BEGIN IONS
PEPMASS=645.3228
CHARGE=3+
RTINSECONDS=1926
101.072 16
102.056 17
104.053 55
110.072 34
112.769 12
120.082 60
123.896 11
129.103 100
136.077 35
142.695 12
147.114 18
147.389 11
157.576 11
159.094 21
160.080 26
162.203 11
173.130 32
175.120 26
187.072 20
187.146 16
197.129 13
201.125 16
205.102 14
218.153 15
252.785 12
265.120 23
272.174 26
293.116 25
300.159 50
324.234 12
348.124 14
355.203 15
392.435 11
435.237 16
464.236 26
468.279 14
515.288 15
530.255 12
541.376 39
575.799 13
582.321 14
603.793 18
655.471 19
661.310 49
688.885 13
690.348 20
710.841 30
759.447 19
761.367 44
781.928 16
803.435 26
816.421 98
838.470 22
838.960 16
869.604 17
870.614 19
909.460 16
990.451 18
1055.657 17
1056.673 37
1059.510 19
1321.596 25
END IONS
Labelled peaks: 101.072 = imm. Q, 110.072 = imm. H, 120.082 = imm. F, 136.077 = imm. Y, 175.120 = y1, 187.072 = b2, 272.174 = y2, 300.159 = b3, 435.237 = y3, 464.236 = y7-NH3^2, 530.255 = y8^2, 603.793 = y9^2, 661.310 = y10^2, 710.841 = y11^2, 761.367 = y12^2, 816.421 = y6, 1059.510 = y8, 1321.596 = y10
Top candidate: ADLITVDFDQPHFYPR (confidence 99%)
PTMs: none | Formula: C90H128N22O26 | Error: +4.9 ppm | Bond coverage: 11 of 15 | Source protein: 5-methylthioadenosine/S-adenosylhomocysteine deaminase (mtaD, A0A8S0W4Z5) | Position in protein: 361-376 | Organism: Acididesulfobacillus acetoxydans | Order not shown by the fragments: A1-D2, D9-Q10, P11-F13

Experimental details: The origin of the sample is Acididesulfobacillus acetoxydans. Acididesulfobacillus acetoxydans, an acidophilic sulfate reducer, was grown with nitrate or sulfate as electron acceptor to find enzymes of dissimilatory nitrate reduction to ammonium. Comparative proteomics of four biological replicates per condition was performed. The sample: strain: DSM 29876; material: cells; medium: anoxic basal medium with glycerol and yeast extract; time: mid-exponential phase; treatment: nitrate as electron acceptor (20 mM nitrate). Proteins were proteolysed with trypsin. The mass spectrometer used was Orbitrap Exploris 480, with HCD as the fragmentation method.